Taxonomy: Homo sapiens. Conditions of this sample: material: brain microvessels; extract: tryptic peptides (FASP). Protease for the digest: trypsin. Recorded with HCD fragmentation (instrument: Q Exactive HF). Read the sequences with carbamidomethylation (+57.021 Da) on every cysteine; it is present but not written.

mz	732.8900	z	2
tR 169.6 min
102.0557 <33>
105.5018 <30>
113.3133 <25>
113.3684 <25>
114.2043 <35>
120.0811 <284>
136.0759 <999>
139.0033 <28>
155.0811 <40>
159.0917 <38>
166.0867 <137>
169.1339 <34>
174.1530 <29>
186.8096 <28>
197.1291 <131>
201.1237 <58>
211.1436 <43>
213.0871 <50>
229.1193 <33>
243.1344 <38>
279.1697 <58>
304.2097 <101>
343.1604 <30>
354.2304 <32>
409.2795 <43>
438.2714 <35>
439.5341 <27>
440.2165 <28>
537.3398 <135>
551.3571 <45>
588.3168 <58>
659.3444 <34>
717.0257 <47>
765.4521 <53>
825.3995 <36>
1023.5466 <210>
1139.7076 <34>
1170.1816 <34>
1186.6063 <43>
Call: VPVLQLDSGNYLF
Assignment confidence: firm
Lower-ranked matches: none close
Elemental formula: C69H105N15O20
Calculated monoisotopic mass: 1463.7660 Da
Error: -0.4 ppm
Matched intensity: 72%
Cleavages seen: 7 of 12
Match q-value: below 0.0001
Protein: Methionine--tRNA ligase, cytoplasmic (MARS1, P56192)
Location: 48-60
Organism: Homo sapiens
Measured neutral mass: 1463.765 Da
Peptide ends: one end was not made by the enzyme
Order taken from the database: V1-P2, V3-L4, L6-D7, S8-N10
Peak labels: 136.0759 is imm(Y), 120.0811 is imm(F), 1023.5466 is b10, 166.0867 is y1, 537.3398 is b5, 197.1291 is b2, 201.1237 is internal LD-CO, 279.1697 is y2, 765.4521 is b7, 551.3571 is internal PVLQL, 1186.6063 is b11, 409.2795 is b4, 438.2714 is internal PVLQ, 169.1339 is a2, 229.1193 is internal LD